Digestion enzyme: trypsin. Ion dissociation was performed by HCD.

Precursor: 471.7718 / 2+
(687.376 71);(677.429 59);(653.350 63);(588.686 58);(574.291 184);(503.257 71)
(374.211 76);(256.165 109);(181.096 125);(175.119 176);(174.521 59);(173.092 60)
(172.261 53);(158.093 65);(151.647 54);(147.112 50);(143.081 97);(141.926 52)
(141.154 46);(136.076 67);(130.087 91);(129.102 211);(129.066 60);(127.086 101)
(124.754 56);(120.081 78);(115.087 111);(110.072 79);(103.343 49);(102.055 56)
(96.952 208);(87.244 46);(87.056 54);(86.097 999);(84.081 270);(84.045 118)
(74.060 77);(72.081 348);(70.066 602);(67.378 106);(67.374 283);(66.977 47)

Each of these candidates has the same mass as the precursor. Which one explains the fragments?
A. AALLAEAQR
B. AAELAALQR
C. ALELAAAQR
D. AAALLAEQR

Option A: AALLAEAQR.

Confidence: high
Fragment ions: 86.097 is immonium L/I, 574.291 is y(5), 175.119 is y(1), 84.045 is immonium E-H2O, 115.087 is a(2), 256.165 is b(3), 143.081 is b(2), 374.211 is y(3), 503.257 is y(4), 687.376 is y(6), 158.093 is y(1)-NH3, 102.055 is immonium E